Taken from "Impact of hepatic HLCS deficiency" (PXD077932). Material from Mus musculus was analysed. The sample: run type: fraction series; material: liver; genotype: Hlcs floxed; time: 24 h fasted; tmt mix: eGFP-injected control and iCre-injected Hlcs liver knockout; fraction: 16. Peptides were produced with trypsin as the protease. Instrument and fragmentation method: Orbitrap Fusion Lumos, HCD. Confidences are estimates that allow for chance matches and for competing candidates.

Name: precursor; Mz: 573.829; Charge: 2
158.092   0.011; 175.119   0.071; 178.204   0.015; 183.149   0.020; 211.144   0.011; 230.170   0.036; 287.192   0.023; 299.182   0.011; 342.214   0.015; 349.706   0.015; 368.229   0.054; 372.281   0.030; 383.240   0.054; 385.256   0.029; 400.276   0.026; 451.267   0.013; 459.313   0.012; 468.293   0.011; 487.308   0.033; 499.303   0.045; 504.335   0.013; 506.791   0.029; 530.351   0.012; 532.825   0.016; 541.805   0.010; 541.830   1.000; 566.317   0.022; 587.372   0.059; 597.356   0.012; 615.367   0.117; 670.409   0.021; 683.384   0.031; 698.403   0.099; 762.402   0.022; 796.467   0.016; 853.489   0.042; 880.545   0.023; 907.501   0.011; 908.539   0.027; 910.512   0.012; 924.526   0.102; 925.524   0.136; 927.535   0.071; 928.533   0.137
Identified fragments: y1 +R 175.119 | y3 +PL 385.256 | b1 +(+229.16)-G 287.192 | b2 +I 400.276 | b3 +S 487.308 | b4 +Q 615.367 | b5 +M(+15.99) 762.402 | y1-NH3 158.092 | y3-NH3 368.229 | y4-CH4SO 468.293 | y6-CH4SO 683.384 | y7-CH4SO 796.467 | b4-H2O 597.356 | b5-CH4SO 698.403 | b7-CH4SO 908.539 | a2 372.281 | a3 459.313 | a4 587.372 | parent-CH4SO++ 541.830 | cleaved tag 230.170
Potential peptides:
1) (+229.16)-GISQM(+15.99)PLR | 0.99
PTMs: a TMT 6/10/11-plex tag on the N-terminus and oxidation on M5; Theoretical neutral mass: 1145.6430 Da; Bond coverage: 6 of 7; Source protein: Bifunctional purine biosynthesis protein ATIC (Atic, Q9CWJ9); Location: 200-207; Protein's organism: Mus musculus